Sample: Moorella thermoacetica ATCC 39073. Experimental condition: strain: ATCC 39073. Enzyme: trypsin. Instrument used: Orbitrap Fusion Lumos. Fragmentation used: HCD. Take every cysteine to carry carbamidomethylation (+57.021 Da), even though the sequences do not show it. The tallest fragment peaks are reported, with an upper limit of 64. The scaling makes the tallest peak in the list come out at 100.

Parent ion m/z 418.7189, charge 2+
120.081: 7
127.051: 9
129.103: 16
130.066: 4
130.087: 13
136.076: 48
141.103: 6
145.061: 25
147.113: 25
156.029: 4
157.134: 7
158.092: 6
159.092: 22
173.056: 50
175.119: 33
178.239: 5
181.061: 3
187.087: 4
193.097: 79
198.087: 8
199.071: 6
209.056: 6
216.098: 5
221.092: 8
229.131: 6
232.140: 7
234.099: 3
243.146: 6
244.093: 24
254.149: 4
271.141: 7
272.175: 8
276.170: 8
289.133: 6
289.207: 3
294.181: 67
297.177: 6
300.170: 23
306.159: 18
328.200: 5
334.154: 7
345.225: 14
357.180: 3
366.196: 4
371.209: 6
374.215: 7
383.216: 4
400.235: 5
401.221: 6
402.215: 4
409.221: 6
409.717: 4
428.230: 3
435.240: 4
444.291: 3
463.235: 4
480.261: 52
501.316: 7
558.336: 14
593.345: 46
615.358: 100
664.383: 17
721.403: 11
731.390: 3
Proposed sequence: DGALWFK [very strong, 99%]
Modifications: none; Elemental formula: C41H57N9O10; Monoisotopic mass: 835.4228 Da; Precursor mass error: +0.5 ppm; Explained intensity: 50%; Neutral mass: 835.423 Da; Order not fixed by the main ion series: none
Peak assignments: 120.081 = imm. F | 129.103 = y(1)-H2O | 130.087 = y(1)-NH3 | 145.061 = a(2) | 147.113 = y(1) | 159.092 = imm. W | 173.056 = b(2) | 216.098 = a(3) | 244.093 = b(3) | 272.175 = internal-LW-CO | 276.170 = y(2)-H2O | 294.181 = y(2) | 297.177 = y(4) 2+ | 300.170 = internal-LW | 306.159 = internal-WF-CO | 334.154 = internal-WF | 357.180 = b(4) | 371.209 = internal-ALW | 409.717 = parent-H2O 2+ | 428.230 = internal-GALW | 463.235 = y(3)-NH3 | 480.261 = y(3) | 593.345 = y(4) | 664.383 = y(5) | 721.403 = y(6)